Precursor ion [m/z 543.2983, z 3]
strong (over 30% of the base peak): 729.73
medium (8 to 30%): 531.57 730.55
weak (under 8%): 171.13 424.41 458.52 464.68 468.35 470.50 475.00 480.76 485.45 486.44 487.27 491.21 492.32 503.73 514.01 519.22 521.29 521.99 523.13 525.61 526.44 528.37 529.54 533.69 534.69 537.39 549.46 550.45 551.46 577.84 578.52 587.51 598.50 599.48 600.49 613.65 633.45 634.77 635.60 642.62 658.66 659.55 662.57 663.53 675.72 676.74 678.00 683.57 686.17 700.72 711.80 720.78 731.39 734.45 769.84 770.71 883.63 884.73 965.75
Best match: AVSSELLHQLFEVR [99%]
Mods: none
Molecular formula: C73H118N20O22
Theoretical neutral mass: 1626.8730 Da
Precursor mass error: +0.1 ppm
Bond coverage: 7 of 13
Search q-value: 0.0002
Interpreted peaks: y7^2+ at 464.68, y8^2+ at 521.29, b10-NH3^2+ at 531.57, p-H2O^3+ at 537.39, y4 at 550.45, y4 isotope at 551.46, y9^2+ at 577.84, y10^2+ at 642.62, y11^2+ at 686.17, y12^2+ at 729.73

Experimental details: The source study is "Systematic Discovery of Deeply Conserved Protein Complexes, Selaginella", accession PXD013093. The biological material was derived from Selaginella moellendorffii. Protease: trypsin. The data come from Orbitrap Fusion Lumos. MS2 resolution: low (0.5 m/z tolerance).